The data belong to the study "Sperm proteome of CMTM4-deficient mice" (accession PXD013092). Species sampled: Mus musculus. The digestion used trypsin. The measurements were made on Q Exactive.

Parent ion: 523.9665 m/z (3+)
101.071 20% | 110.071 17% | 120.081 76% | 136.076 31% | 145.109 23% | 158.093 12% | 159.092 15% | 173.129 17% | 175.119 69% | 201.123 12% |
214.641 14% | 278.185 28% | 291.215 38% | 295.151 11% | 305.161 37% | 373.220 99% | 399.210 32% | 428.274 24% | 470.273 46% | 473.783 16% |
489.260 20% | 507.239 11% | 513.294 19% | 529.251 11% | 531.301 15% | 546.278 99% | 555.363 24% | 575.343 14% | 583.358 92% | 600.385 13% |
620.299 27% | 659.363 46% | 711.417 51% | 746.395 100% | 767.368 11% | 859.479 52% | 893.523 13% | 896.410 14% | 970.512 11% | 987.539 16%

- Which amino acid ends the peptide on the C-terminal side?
  Arginine, R.

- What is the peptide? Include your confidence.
  [iTRAQ4plex]-LDPIQLSIFSHR (prob. 0.99)

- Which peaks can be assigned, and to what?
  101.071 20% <imm(Q)> | 110.071 17% <imm(H)> | 120.081 76% <imm(F)> | 136.076 31% <unknown> | 145.109 23% <whole tag> | 158.093 12% <y1-17> | 159.092 15% <unknown> | 173.129 17% <internal-LS-28> | 175.119 69% <y1> | 201.123 12% <internal-LS> |
214.641 14% <unknown> | 278.185 28% <unknown> | 291.215 38% <unknown> | 295.151 11% <y2-17> | 305.161 37% <unknown> | 373.220 99% <b2> | 399.210 32% <y3> | 428.274 24% <unknown> | 470.273 46% <b3> | 473.783 16% <unknown> |
489.260 20% <unknown> | 507.239 11% <unknown> | 513.294 19% <unknown> | 529.251 11% <y4-17> | 531.301 15% <unknown> | 546.278 99% <y4> | 555.363 24% <a4> | 575.343 14% <unknown> | 583.358 92% <b4> | 600.385 13% <unknown> |
620.299 27% <unknown> | 659.363 46% <y5> | 711.417 51% <b5> | 746.395 100% <y6> | 767.368 11% <unknown> | 859.479 52% <y7> | 893.523 13% <b7-18> | 896.410 14% <unknown> | 970.512 11% <y8-17> | 987.539 16% <y8>

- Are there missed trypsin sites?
  There are none.

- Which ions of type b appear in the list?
  b2, b3, b4 and b5.